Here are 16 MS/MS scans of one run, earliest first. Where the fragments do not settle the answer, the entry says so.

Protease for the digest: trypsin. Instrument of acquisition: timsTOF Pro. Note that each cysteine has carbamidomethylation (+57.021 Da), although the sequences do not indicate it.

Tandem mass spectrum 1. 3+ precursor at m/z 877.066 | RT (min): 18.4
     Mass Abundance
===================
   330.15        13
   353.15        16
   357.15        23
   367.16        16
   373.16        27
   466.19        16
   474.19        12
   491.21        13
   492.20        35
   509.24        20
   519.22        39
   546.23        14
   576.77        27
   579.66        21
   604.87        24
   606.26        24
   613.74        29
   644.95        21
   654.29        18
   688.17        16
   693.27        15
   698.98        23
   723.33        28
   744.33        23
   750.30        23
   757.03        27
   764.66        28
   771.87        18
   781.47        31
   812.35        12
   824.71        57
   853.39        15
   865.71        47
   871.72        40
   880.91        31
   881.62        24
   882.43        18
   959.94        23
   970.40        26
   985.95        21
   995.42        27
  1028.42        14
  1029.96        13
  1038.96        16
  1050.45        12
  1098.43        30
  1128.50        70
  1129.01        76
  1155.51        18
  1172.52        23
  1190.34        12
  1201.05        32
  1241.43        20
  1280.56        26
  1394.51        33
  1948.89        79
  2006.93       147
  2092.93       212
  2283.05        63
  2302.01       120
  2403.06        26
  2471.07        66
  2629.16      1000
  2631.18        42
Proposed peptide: SAAGSYSGSTTGASSNTSSSSRAYAASR (uncertain, 60%) / something else (uncertain, 40%)
Fragment matches: {"b6-H2O": 519.22, "b9-H2O": 750.30, "y18^2": 880.91, "b11": 970.40, "y23^2": 1128.50, "y20": 1948.89, "y22": 2092.93, "y26": 2471.07, "p": 2629.16}

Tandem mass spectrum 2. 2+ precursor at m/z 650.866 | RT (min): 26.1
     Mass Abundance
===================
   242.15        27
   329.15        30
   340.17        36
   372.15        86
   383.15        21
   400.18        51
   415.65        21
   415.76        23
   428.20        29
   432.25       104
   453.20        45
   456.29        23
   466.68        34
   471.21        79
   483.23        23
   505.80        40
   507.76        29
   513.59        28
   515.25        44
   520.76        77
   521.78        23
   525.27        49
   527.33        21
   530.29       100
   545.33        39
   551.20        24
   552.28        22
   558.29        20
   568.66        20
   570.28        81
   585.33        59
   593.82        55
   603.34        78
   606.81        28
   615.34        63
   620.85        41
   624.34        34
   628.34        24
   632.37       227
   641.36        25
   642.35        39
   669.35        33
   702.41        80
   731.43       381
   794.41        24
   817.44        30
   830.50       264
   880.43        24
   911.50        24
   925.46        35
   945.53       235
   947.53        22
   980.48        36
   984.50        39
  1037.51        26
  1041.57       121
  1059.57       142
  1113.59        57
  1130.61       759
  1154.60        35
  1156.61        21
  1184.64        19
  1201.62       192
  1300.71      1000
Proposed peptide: VAANDVVSIREK (secure, 99%)
Fragment matches: {"b3": 242.15, "y7^2": 415.76, "y3": 432.25, "b5-H2O": 453.20, "internal-VSIR": 456.29, "b5": 471.21, "y9-NH3^2": 521.78, "y4-H2O": 527.33, "y9^2": 530.29, "y4": 545.33, "b6-H2O": 552.28, "b6": 570.28, "y5-NH3": 615.34, "y5": 632.37, "p-NH3^2": 642.35, "b7": 669.35, "y6": 731.43, "y7": 830.50, "y8": 945.53, "y9-H2O": 1041.57, "y9": 1059.57, "y10-NH3": 1113.59, "y10": 1130.61, "b11": 1154.60, "p": 1300.71}

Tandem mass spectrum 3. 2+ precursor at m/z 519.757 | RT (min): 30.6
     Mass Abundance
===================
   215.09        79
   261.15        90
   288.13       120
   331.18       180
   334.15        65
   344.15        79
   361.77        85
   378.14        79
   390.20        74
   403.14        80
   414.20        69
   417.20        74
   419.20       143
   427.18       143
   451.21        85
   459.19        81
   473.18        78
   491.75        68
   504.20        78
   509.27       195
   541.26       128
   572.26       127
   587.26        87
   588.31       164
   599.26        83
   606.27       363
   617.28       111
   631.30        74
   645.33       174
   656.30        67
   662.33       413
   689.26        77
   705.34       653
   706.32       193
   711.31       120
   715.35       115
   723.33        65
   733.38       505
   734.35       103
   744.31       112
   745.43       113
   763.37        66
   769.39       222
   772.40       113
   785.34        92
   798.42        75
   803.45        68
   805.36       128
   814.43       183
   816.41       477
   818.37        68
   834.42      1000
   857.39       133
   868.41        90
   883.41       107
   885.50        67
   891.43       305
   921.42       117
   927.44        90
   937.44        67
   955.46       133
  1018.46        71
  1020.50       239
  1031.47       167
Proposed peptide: FWVESENK (probable, 90%)
Fragment matches: {"y2": 261.15, "b2": 334.15, "y3": 390.20, "y5": 606.27, "y6": 705.34, "y7": 891.43}

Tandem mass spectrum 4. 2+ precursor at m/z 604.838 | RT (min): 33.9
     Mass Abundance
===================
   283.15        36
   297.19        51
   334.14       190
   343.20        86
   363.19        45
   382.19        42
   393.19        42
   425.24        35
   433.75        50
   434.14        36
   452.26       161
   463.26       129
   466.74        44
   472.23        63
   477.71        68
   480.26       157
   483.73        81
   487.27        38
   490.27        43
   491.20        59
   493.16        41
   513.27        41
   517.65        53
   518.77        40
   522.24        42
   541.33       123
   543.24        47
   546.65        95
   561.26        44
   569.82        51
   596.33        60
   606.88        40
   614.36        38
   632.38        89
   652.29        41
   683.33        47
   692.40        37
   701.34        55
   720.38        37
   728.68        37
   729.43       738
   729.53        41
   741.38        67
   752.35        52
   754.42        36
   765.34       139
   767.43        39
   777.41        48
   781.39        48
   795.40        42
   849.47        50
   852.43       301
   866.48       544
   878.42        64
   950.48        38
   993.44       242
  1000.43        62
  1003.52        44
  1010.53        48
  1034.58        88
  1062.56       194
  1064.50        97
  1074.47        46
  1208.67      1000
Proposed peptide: AGTLHPFAGPIK (probable, 90%)
Fragment matches: {"b4": 343.20, "internal-HPF": 382.19, "y8^2": 433.75, "a5": 452.26, "b5": 480.26, "p-NH3^2": 596.33, "y6": 632.38, "y7": 729.43, "b8-H2O": 777.41, "y8-NH3": 849.47, "b9": 852.43, "y8": 866.48, "p": 1208.67}

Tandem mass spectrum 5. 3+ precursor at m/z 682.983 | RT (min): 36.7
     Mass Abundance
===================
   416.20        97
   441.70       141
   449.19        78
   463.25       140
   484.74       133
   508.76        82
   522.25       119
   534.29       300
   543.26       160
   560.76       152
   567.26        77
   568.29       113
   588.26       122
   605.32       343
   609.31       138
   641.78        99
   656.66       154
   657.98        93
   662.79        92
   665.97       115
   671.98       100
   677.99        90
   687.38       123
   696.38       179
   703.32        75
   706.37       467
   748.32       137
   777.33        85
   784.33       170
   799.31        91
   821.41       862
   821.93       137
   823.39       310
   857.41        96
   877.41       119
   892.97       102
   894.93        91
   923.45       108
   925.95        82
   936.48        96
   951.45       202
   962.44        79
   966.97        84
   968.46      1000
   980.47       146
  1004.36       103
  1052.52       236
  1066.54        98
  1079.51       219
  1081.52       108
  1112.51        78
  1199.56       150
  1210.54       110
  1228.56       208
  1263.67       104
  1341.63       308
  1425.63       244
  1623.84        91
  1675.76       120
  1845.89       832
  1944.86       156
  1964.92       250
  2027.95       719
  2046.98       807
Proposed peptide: NSGM[Oxidation]SYKPVVFDTAAQTSK (probable, 90%)
Fragment matches: {"y4": 463.25, "y9^2": 484.74, "y5": 534.29, "y6": 605.32, "b12-NH3^2": 662.79, "y13-H2O^2": 687.38, "y13^2": 696.38, "y7": 706.37, "b7": 784.33, "y8": 821.41, "y16^2": 894.93, "y17^2": 923.45, "y9-NH3": 951.45, "b9-H2O": 962.44, "y18^2": 966.97, "y9": 968.46, "b9": 980.47, "b10": 1079.51, "y12": 1263.67, "b12": 1341.63, "b13-NH3": 1425.63, "y15-H2O": 1623.84, "y17": 1845.89, "p": 2046.98}

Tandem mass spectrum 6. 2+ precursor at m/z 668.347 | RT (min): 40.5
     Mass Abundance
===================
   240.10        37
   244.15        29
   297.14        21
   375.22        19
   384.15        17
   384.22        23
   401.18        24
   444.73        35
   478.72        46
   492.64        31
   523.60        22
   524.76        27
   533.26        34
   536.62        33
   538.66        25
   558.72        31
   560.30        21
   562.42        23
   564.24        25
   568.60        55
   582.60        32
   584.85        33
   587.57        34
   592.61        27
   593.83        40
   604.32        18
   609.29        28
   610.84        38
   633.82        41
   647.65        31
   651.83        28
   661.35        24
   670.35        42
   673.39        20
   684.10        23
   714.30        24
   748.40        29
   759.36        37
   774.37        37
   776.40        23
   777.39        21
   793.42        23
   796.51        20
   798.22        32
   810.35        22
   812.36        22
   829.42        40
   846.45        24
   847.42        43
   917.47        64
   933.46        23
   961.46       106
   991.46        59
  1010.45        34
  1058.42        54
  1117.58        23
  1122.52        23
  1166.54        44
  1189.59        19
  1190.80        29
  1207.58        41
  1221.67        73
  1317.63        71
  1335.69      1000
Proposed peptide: DREYVLANLDK (probable, 90%)
Fragment matches: {"y3": 375.22, "b3-NH3": 384.15, "b3": 401.18, "y5": 560.30, "b4": 564.24, "y10^2": 610.84, "y6": 673.39, "a6": 748.40, "b6-NH3": 759.36, "b6": 776.40, "b7-H2O": 829.42, "b7": 847.42, "b8": 961.46, "b10": 1189.59, "p": 1335.69}

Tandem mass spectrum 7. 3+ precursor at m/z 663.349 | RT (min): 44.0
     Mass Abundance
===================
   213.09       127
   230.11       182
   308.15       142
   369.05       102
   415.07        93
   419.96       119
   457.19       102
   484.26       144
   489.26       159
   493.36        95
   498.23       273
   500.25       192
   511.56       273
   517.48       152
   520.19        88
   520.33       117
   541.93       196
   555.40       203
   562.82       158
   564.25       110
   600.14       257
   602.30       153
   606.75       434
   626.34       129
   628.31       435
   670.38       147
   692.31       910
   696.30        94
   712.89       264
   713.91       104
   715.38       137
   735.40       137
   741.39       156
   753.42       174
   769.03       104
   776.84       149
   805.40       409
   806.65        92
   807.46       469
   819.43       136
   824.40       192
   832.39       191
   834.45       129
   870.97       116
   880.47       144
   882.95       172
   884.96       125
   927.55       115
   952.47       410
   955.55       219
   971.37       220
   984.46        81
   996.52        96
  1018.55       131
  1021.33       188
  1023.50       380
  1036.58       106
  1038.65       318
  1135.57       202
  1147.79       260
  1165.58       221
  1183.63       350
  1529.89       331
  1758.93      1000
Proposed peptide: TQPAKQPTLAFIGAGNM[Oxidation]AR (probable, 90%)
Fragment matches: {"b2-NH3": 213.09, "b2": 230.11, "y5-CH4SO": 500.25, "y5": 564.25, "y7-CH4SO": 628.31, "y7": 692.31, "b14^2": 712.89, "y8-CH4SO": 741.39, "y8": 805.40, "b8-H2O": 834.45, "y17-H2O^2": 870.97, "y9": 952.47, "b10-H2O": 1018.55, "y10": 1023.50, "b10": 1036.58, "b11": 1183.63, "y17": 1758.93}

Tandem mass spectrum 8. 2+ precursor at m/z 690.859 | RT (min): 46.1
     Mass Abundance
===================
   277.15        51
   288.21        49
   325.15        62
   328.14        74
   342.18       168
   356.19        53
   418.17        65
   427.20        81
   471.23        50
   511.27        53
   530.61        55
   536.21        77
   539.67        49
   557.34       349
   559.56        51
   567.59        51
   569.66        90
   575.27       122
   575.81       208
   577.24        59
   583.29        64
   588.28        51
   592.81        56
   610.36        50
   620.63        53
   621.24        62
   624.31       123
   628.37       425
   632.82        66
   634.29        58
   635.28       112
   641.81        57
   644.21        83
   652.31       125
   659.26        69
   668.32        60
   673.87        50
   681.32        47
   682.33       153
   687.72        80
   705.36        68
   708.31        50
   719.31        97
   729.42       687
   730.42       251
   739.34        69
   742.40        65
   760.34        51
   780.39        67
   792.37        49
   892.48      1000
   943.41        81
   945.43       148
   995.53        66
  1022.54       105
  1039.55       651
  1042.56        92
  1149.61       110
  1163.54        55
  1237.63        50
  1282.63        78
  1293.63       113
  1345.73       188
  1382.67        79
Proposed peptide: VNQFYTAPTAIR (probable, 90%)
Fragment matches: {"b3-NH3": 325.15, "b4-H2O": 471.23, "y9-H2O^2": 511.27, "y5": 557.34, "y6-H2O": 610.36, "a5": 624.31, "y6": 628.37, "y11-NH3^2": 632.82, "b5-NH3": 635.28, "b5": 652.31, "y7": 729.42, "y8": 892.48, "y9": 1039.55}

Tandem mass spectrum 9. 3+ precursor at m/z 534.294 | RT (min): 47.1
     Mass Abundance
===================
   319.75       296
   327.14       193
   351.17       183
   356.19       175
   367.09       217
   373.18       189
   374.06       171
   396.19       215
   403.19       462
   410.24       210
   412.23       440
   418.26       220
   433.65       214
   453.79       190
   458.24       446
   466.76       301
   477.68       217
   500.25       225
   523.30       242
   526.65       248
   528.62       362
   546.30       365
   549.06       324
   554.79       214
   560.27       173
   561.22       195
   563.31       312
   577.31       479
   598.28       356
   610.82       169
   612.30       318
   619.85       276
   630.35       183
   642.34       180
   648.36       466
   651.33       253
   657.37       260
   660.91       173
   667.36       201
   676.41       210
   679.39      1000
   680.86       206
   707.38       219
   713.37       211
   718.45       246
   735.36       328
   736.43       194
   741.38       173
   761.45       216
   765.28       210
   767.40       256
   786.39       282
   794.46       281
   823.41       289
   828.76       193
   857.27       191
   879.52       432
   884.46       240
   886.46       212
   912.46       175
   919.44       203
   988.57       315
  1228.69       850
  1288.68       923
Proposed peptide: QIAYHLNIAETTVK (probable, 90%)
Fragment matches: {"internal-AETT": 403.19, "b4-H2O": 458.24, "p-NH3^3": 528.62, "y10^2": 563.31, "b10^2": 577.31, "y6-H2O": 630.35, "y6": 648.36, "y7": 761.45, "b7-NH3": 823.41, "y9": 988.57, "y11": 1288.68}

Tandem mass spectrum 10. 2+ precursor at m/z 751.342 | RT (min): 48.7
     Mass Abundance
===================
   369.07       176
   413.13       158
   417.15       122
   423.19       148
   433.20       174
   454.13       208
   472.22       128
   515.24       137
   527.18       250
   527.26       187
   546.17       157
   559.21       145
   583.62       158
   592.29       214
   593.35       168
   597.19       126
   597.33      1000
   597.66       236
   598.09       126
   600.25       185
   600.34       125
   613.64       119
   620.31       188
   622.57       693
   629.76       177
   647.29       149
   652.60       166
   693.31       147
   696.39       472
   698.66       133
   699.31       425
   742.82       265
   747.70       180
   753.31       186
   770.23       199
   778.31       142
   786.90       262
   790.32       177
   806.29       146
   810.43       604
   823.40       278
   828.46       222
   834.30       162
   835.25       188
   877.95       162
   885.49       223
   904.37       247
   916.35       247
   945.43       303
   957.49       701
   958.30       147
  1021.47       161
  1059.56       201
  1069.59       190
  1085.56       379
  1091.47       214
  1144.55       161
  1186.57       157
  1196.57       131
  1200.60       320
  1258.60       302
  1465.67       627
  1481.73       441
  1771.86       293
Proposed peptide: DEGDQFNVSYTVK (secure, 99%)
Fragment matches: {"b5-H2O": 527.18, "y10-NH3^2": 592.29, "y5": 597.33, "y11-H2O^2": 620.31, "y6": 696.39, "p-NH3^2": 742.82, "b7": 806.29, "y7": 810.43, "y8": 957.49, "y9": 1085.56, "y10": 1200.60}

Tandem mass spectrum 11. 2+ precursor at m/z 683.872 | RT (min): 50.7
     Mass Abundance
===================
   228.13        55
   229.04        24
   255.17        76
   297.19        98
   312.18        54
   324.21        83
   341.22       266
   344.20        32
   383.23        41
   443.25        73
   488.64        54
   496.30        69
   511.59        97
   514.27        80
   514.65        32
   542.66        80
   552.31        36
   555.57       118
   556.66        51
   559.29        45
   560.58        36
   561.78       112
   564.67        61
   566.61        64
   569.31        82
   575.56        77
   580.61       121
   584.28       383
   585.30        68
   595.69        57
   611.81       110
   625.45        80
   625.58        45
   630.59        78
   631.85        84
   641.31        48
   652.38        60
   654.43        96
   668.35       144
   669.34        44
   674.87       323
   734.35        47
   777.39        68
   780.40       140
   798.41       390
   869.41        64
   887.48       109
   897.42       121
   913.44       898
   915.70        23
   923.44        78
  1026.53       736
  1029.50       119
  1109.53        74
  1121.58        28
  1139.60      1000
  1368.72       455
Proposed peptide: NLLIDITGNTHR (secure, 99%)
Fragment matches: {"b2": 228.13, "y2": 312.18, "b3": 341.22, "y5": 584.28, "p-H2O^2": 674.87, "y7-H2O": 780.40, "y7": 798.41, "y8": 913.44, "y9": 1026.53, "y10-H2O": 1121.58, "y10": 1139.60}

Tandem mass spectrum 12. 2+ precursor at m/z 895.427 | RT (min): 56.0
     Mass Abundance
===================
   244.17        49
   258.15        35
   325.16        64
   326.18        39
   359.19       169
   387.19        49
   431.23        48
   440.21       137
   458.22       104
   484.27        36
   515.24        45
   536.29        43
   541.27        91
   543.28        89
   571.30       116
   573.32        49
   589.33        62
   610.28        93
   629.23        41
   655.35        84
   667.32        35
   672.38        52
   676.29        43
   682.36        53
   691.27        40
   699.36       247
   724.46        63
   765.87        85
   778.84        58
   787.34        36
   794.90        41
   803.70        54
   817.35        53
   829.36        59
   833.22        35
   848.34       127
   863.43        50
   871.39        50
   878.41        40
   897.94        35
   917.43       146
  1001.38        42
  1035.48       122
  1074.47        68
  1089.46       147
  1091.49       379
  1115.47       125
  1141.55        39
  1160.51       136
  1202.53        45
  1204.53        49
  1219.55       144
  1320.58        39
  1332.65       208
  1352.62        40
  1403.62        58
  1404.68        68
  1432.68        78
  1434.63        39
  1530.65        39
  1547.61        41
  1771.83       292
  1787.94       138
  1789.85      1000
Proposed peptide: LSGEALQGDENFGIDPK (probable, 90%)
Fragment matches: {"y2": 244.17, "b3": 258.15, "y3": 359.19, "b4": 387.19, "b5-H2O": 440.21, "b5": 458.22, "b6": 571.30, "y11^2": 610.28, "b7": 699.36, "y10-NH3": 1074.47, "y10": 1091.49, "y11-NH3": 1202.53, "y11": 1219.55, "y12": 1332.65, "p": 1789.85}

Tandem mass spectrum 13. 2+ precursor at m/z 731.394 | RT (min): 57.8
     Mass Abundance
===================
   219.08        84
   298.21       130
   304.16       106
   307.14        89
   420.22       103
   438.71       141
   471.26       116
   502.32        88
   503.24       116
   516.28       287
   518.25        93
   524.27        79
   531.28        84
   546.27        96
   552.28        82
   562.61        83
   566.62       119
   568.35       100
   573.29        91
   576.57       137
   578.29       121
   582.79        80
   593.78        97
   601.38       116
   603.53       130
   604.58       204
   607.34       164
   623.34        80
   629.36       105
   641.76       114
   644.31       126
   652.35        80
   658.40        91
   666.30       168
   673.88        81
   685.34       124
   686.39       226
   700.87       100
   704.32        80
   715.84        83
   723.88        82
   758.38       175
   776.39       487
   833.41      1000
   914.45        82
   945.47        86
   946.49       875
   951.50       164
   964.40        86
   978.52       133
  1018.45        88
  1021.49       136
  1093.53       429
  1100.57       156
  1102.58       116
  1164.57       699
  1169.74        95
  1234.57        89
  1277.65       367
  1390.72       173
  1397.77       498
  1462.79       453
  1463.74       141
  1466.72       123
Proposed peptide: ALSQTKM[Oxidation]GLNLNR (probable, 90%)
Fragment matches: {"y4": 516.28, "y6": 686.39, "b7-H2O": 758.38, "b7": 776.39, "b8": 833.41, "b9": 946.49, "y11": 1277.65}

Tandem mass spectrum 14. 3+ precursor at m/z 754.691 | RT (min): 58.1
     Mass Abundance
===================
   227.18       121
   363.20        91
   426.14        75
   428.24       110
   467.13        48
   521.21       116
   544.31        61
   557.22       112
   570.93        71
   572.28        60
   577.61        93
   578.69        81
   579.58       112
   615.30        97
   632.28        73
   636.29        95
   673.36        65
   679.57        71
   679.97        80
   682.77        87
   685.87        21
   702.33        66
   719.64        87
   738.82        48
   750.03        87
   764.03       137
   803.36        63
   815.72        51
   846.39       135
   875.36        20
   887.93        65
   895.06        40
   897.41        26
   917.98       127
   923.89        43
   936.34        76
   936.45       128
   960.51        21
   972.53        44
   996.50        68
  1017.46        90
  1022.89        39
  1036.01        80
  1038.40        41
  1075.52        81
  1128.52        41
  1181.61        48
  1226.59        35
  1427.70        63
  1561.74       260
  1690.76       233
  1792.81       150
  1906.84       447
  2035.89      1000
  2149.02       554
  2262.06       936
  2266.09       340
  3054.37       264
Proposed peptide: LLEDTEEDHAHWLEQQLR (secure, 99%)
Fragment matches: {"y4": 544.31, "b5": 572.28, "y15^3": 636.29, "y5": 673.36, "b12^2": 738.82, "y14-NH3^2": 887.93, "b15^2": 923.89, "y7": 972.53, "y12": 1561.74, "y13": 1690.76, "y15": 1906.84, "y16": 2035.89, "y17": 2149.02, "p": 2262.06}

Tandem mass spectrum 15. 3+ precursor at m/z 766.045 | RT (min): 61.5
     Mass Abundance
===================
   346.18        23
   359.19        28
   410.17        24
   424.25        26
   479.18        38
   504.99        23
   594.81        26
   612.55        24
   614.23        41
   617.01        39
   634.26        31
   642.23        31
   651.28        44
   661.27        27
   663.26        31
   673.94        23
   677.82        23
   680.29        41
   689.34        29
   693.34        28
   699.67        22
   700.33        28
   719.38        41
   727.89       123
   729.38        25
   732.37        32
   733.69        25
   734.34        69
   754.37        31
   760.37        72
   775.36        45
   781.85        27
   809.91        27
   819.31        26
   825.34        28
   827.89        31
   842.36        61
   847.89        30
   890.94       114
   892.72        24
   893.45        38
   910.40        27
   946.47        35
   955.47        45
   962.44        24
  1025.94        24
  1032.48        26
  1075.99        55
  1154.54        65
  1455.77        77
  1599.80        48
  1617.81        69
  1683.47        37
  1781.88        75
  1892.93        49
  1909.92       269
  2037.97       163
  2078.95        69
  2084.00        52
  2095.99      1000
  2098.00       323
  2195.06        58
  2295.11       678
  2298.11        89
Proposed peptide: TVGEEYYPLGHTQFNSVINK (probable, 90%)
Fragment matches: {"internal-GEEY": 479.18, "b6-H2O": 661.27, "y13-NH3^2": 719.38, "y13^2": 727.89, "p-NH3^3": 760.37, "b7": 842.36, "y15^2": 890.94, "y16-H2O^2": 946.47, "y16^2": 955.47, "y14-H2O": 1599.80, "y14": 1617.81, "y16-NH3": 1892.93, "y16": 1909.92, "y18-NH3": 2078.95, "y18": 2095.99, "y19": 2195.06}

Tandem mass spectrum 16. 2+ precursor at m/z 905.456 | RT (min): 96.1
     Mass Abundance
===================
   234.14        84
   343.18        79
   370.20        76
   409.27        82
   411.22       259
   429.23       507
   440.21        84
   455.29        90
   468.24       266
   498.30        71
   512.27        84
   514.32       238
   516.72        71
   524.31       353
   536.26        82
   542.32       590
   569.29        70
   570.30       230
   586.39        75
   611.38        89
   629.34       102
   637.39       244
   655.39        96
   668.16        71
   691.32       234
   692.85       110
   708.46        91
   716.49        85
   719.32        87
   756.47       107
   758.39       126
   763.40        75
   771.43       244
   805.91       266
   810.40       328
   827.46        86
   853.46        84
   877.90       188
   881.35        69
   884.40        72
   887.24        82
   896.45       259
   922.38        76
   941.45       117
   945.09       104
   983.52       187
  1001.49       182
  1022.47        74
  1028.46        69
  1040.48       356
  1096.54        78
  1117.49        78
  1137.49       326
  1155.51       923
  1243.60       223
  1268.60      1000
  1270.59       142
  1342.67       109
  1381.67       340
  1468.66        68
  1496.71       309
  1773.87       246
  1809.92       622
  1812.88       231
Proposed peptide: SLLDLLDTENEVFSSK (secure, 99%)
Fragment matches: {"y2": 234.14, "b4-H2O": 411.22, "b4": 429.23, "y4": 468.24, "a5": 514.32, "b5-H2O": 524.31, "b5": 542.32, "b6-H2O": 637.39, "b6": 655.39, "y7": 810.40, "b8-H2O": 853.46, "p-H2O^2": 896.45, "y9-H2O": 1022.47, "y9": 1040.48, "b10-H2O": 1096.54, "y10-H2O": 1137.49, "y10": 1155.51, "b11": 1243.60, "y11": 1268.60, "b12": 1342.67, "y12": 1381.67, "y13": 1496.71, "p": 1809.92}